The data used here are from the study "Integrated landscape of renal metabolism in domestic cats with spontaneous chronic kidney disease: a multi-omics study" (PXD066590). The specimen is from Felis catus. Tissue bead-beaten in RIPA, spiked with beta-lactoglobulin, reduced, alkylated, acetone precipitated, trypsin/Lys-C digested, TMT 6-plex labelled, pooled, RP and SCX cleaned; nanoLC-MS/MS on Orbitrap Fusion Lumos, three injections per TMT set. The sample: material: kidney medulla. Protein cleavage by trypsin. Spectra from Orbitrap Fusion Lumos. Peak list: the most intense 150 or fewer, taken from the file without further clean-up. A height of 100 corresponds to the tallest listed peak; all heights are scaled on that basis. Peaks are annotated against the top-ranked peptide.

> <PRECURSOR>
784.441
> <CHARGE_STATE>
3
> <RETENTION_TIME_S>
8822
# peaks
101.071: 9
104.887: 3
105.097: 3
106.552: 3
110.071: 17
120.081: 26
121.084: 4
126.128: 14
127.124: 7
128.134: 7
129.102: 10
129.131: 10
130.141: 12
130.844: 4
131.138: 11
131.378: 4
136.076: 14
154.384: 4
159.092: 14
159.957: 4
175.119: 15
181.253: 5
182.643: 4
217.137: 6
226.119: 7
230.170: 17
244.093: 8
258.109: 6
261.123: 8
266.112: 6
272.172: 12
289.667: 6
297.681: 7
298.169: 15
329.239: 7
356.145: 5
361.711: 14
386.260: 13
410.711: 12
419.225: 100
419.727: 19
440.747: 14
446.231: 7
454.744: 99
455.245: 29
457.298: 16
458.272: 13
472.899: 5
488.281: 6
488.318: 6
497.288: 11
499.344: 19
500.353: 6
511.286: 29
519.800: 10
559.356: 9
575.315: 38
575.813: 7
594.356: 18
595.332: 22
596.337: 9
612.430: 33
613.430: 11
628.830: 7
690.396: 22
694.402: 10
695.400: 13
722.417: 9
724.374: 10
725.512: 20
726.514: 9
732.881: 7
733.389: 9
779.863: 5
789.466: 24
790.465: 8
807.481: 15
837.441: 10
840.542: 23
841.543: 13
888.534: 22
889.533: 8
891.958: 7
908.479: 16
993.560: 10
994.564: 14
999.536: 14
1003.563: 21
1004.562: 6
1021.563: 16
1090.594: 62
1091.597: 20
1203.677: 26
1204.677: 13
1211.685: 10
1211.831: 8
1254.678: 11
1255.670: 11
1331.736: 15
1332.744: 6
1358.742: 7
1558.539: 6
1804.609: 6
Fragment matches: 175.119 y1 +R | 272.172 y2 +P | 458.272 y4 +SV | 595.332 y5 +H | 298.169 y5^2+ | 694.402 y6 +V | 807.481 y7 +L | 993.560 y8 +W | 497.288 y8^2+ | 1254.678 y11 +GGF | 386.260 b2 +(+229.16)-GV | 499.344 b3 +L | 612.430 b4 +L | 725.512 b5 +L | 840.542 b6 +D | 1211.685 b10 | 1358.742 b11 +F | 789.466 y7-H2O | 488.281 y8-H2O^2+ | 244.093 internal EGG | 101.071 Q immonium | 110.071 H immonium | 120.081 F immonium | 159.092 W immonium | 230.170 intact tag | 126.128 reporter ion | 127.124 reporter ion | 128.134 reporter ion | 129.131 reporter ion | 130.141 reporter ion | 131.138 reporter ion | 121.084 F immonium isotope | 596.337 y5 isotope | 613.430 b4 isotope | 726.514 b5 isotope | 790.465 y7-H2O isotope | 841.543 b6 isotope
Proposed peptides: {"(+229.16)-GVLLLDQEGGFWLVHSVPR": "99%"}
Molecular formula: C107[13C]4H172N27[15N]O28 | Calculated monoisotopic mass: 2350.3000 Da | Matched intensity: 35% | Bond coverage: 14 of 18 | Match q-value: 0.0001 | Source protein: Deoxyribonuclease-2-alpha (DNASE2, A0ABI8ARS7) | Organism: Felis catus | Observed mass: 2350.301 Da | Order not shown by the fragments: G1-V2, Q7-E8, S16-V17